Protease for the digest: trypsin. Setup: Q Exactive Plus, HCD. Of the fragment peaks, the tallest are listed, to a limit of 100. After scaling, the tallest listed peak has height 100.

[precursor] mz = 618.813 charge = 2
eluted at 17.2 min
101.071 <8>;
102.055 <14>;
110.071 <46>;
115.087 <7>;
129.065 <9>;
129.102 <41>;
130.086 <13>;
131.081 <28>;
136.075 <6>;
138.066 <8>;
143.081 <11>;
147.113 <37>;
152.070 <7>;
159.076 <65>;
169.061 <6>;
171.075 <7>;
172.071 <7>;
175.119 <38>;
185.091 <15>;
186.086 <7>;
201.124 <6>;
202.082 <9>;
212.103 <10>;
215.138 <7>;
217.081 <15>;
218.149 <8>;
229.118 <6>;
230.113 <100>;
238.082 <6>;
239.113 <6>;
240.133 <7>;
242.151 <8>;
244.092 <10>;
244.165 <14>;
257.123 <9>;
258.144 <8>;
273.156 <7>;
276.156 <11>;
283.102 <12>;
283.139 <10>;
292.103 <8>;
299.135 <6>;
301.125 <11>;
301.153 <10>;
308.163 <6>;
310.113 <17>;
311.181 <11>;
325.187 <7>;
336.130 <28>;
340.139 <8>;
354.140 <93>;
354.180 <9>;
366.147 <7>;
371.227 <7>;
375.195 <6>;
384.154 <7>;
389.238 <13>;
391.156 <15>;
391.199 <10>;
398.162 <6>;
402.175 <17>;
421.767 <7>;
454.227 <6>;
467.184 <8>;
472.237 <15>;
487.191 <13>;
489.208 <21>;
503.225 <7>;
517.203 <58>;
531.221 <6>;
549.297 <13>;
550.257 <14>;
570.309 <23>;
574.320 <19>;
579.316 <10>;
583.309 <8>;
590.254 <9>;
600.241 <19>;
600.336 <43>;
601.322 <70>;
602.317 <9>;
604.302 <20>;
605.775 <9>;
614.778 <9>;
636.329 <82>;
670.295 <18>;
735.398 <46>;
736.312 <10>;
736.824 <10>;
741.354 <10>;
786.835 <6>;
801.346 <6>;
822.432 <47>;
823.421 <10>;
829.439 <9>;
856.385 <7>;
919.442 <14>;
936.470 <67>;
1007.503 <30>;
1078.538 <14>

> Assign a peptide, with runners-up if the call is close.
SAAANSVSTTTAR (high, 99%)

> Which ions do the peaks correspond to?
131.081 → a2
159.076 → b2
175.119 → y1
212.103 → b3-H2O
230.113 → b3
257.123 → AAN internal
273.156 → a4
283.139 → b4-H2O
301.153 → b4
398.162 → b5-NH3
549.297 → y5
636.329 → y6
735.398 → y7
822.432 → y8
919.442 → y9-NH3
936.470 → y9
1007.503 → y10
1078.538 → y11

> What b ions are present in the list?
b2, b3 and b4.